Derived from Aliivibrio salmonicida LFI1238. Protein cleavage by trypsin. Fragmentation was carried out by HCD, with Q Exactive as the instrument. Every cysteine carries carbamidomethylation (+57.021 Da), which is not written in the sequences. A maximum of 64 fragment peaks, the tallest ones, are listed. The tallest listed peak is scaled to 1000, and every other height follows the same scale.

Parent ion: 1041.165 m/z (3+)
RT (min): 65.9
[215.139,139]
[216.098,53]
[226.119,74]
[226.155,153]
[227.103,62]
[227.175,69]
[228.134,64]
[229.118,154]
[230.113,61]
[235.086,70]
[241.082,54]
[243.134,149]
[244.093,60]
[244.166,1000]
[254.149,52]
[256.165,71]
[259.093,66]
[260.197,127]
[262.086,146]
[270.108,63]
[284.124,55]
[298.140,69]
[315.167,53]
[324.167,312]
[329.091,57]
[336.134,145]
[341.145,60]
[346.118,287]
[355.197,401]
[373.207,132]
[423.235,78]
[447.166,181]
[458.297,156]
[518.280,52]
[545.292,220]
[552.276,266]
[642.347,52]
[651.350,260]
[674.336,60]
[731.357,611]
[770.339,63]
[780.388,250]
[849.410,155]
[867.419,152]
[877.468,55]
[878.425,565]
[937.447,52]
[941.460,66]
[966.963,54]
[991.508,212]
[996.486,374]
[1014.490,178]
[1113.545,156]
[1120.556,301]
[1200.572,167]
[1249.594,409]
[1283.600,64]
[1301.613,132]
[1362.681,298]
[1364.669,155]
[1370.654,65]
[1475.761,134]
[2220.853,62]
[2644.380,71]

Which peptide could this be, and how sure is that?
- SVHVEVESFWTCGQLLEEIFGETAEPK (high, 99%)

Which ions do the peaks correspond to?
215.139 int. LE-CO, 226.155 y2-H2O, 227.103 int. EP, 227.175 int. LL, 229.118 int. VE, 241.082 int. EE-H2O, 243.134 int. LE, 244.166 y2, 259.093 int. EE, 262.086 int. TC, 298.140 int. AEP, 324.167 b3, 346.118 int. CGQ, 355.197 y3-H2O, 373.207 y3, 423.235 b4, 447.166 int. TCGQ, 545.292 y5, 552.276 b5, 651.350 b6, 674.336 y6, 731.357 y7, 780.388 b7, 849.410 b8-H2O, 867.419 b8, 878.425 y8, 991.508 y9, 996.486 b9-H2O, 1014.490 b9, 1120.556 y10, 1200.572 b10, 1249.594 y11, 1283.600 b11-H2O, 1301.613 b11, 1362.681 y12, 1475.761 y13

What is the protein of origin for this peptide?
Lysine--tRNA ligase (lysS, B6EMX2), residues 353 to 379.

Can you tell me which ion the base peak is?
The peak at m/z 244.166 is assigned to y2, which represents the last 2 residues (PK), charge 1+.

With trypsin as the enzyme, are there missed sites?
None.

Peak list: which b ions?
b3, b4, b5, b6, b7, b8, b9, b10 and b11.